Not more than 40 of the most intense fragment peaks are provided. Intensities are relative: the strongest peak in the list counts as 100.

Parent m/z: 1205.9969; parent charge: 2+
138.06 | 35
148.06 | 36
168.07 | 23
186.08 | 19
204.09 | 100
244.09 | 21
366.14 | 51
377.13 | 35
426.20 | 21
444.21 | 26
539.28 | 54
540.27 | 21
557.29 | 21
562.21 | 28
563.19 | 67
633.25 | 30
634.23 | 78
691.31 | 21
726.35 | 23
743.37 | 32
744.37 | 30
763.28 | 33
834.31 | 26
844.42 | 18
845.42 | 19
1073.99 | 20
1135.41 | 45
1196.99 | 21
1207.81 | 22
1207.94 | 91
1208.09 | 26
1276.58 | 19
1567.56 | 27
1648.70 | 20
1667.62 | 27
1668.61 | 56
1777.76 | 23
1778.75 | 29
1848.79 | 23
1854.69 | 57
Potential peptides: {"DNLTLWTSDTQ(deam)GDEAEAGEGGEN(deam)": 0.85}
Calculated monoisotopic mass: 2409.9568 Da
Matched intensity: 58%
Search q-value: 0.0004
Neutral mass: 2409.979 Da
Fragment ions:
| m/z | ion |
|---|---|
| 244.09 | int GEG |
| 377.13 | y4 |
| 426.20 | b4-H2O |
| 444.21 | b4 |
| 539.28 | b5-H2O |
| 540.27 | b5-NH3 |
| 557.29 | b5 |
| 563.19 | y6 |
| 634.23 | y7 |
| 726.35 | b6-NH3 |
| 743.37 | b6 |
| 763.28 | y8 |
| 834.31 | y9 |
| 844.42 | b7 |
| 1135.41 | y12 |
| 1196.99 | precursor-H2O^2 |
| 1276.58 | b11 |
| 1567.56 | y16 |
| 1648.70 | b15 |
| 1668.61 | y17 |
| 1777.76 | b16 |
| 1778.75 | b16+i |
| 1848.79 | b17 |
| 1854.69 | y18 |

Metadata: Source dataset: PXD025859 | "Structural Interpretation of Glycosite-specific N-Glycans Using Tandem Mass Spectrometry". Recorded for this sample: organism: Mus musculus; material: brain; treatment: sialidase. Proteolytic enzyme: trypsin. Instrument: Orbitrap Fusion Lumos (fragmentation by HCD).